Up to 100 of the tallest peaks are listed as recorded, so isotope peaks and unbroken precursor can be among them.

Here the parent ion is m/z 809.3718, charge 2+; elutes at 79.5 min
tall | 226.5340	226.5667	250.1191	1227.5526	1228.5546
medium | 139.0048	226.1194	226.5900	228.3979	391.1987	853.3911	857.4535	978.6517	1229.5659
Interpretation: NYLPNYGVFDEMR
Confidence in the match: uncertain, 60%
Not ruled out: nothing close
Assignments:
* 1227.5526 = y10
* 1228.5546 = y10 isotope
* 250.1191 = a2
* 391.1987 = b3
* 1229.5659 = y10 2nd isotope
* 853.3911 = y7

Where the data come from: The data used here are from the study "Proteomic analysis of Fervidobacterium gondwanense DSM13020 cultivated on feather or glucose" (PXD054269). The sample comes from Fervidobacterium gondwanense DSM 13020. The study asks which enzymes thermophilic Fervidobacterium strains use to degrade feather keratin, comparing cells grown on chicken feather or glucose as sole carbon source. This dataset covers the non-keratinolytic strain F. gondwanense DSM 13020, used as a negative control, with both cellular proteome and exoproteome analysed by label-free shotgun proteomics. Conditions of this sample: strain: DSM 13020; genome: CP126501. Digestion of the proteins employed trypsin. Instrument | Orbitrap Exploris 480.